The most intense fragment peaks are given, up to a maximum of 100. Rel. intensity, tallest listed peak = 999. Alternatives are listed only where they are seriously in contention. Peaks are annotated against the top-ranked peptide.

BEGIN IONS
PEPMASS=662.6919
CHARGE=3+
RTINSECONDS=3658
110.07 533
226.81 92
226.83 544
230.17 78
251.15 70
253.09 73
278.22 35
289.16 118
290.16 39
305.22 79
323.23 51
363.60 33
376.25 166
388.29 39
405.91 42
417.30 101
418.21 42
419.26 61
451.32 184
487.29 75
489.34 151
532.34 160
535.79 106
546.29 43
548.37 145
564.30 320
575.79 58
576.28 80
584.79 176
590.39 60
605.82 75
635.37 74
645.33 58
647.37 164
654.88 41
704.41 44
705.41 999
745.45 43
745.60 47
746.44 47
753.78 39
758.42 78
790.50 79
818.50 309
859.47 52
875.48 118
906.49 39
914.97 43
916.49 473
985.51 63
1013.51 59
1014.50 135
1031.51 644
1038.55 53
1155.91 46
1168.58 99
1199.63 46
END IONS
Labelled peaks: y2 +NR = 289.16, y3 +E = 418.21, y5 +NI = 645.33, y6 +L = 758.42, y7 +T = 859.47, y8 +G = 916.49, y9 +N[Deamidated] = 1031.51, y10 +H = 1168.58, y10²⁺ = 584.79, b1 +[TMTpro]-A = 376.25, b2 +I = 489.34, b3 +T = 590.39, b4 +D = 705.41, b5 +L = 818.50, b7²⁺ +HN[Deamidated] = 535.79, y9-H2O = 1013.51, y9-NH3 = 1014.50, y10-H2O²⁺ = 575.79, y10-NH3²⁺ = 576.28, b9-H2O²⁺ = 605.82, a5 = 790.50, int. LH = 251.15, int. HN[Deamidated] = 253.09, imm H = 110.07, intact tag = 305.22
Possible sequences:
* [TMTpro]-AITDLHN[Deamidated]GTLNIENR | 99%
Modified residues: a TMTpro tag on the N-terminus and deamidation on N7 | Molecular formula: C78[13C]7H141N23[15N]2O29 | Calculated monoisotopic mass: 1985.0503 Da | Error: +1.8 ppm | Share of listed intensity explained: 62% | Bond coverage: 12 of 14 | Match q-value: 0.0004 | Source protein: histidine kinase (kdpD, Q6MLZ7) | Location: 481-495 | Residues whose order the peaks leave open: N11-I12, N14-R15

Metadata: Digestion enzyme: trypsin. Recorded on Orbitrap Fusion Lumos.